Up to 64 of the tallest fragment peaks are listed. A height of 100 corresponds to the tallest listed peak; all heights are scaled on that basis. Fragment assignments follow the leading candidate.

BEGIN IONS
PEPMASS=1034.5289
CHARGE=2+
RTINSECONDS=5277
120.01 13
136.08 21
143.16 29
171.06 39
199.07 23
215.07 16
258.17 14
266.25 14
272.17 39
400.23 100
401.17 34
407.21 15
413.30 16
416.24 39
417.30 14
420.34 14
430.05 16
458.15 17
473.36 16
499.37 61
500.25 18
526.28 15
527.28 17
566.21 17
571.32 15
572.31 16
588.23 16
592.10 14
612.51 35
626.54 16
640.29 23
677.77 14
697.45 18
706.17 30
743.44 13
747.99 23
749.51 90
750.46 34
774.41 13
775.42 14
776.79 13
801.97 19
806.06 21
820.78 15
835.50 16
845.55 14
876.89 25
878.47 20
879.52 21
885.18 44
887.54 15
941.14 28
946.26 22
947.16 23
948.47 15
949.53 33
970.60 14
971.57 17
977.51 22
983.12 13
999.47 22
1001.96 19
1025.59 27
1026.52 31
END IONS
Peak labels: 400.23 y4, 499.37 y5 +V, 612.51 y6 +L, 878.47 y8 +EH, 977.51 y9 +V, 806.06 y15²⁺, 885.18 y17²⁺ +TG, 949.53 y18²⁺ +E, 171.06 b2 +GL, 458.15 b5 +ETG, 571.32 b6 +L, 640.29 b7-H2O, 697.45 b8-H2O, 143.16 a2, 948.47 a10, 272.17 y2 or a3, 749.51 y7 or y14²⁺, 1025.59 parent-H2O²⁺, 120.01 F immonium, 500.25 y5 iso1
Best match: GLETGLSGFNDVEHLVGAPR
P(correct): 0.99
Modified residues: none; Formula: C90H142N26O30; Precursor error: +2.3 ppm; Intensity explained: 45%; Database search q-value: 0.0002; Protein match: Carbamoyl phosphate synthase large chain (carB, A0A7Y7QRS0); Precursor neutral mass: 2067.043 Da; Order not fixed by the main ion series: G1-L2, T4-G5, S7-D11, E13-H14, G17-R20

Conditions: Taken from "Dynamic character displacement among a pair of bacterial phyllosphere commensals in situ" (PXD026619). The study covers Rhizobium sp. Leaf68 and Sphingomonas sp. Leaf257. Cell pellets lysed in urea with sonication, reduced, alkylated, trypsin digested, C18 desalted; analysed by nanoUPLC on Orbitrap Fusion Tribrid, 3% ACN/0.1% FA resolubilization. Digestion: trypsin. Peptides were fragmented with HCD and the spectra were recorded on Orbitrap Fusion. Fragments were measured at unit resolution, so match them within 0.5 m/z.